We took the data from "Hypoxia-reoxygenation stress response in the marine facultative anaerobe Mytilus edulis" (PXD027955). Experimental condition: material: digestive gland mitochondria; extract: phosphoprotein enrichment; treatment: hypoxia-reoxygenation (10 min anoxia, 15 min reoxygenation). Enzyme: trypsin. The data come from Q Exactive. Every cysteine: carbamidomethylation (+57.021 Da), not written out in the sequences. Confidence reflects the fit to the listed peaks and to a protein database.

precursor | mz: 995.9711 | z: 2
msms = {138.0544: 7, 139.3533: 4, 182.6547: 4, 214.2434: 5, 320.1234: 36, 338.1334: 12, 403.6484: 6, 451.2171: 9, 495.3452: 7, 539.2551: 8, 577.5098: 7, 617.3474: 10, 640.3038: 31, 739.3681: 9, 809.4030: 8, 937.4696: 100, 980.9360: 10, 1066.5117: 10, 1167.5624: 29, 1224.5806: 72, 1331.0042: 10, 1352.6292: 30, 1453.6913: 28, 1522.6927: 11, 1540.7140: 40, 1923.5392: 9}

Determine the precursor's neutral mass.
Applying (m/z − 1.00728) × 2 yields 1989.928 Da.

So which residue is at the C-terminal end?
R, that is, arginine.

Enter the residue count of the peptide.
18 residues long.

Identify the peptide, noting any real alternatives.
SSYLSTQGTEPTVTSYNR (confidence 0.99)

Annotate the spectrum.
937.4696 -> y8; 1224.5806 -> y11; 1540.7140 -> y14; 320.1234 -> b3-H2O; 640.3038 -> y5; 1352.6292 -> y12; 1167.5624 -> y10; 1453.6913 -> y13; 338.1334 -> b3; 1522.6927 -> b15-NH3; 1066.5117 -> y9; 739.3681 -> y6; 451.2171 -> b4; 539.2551 -> y4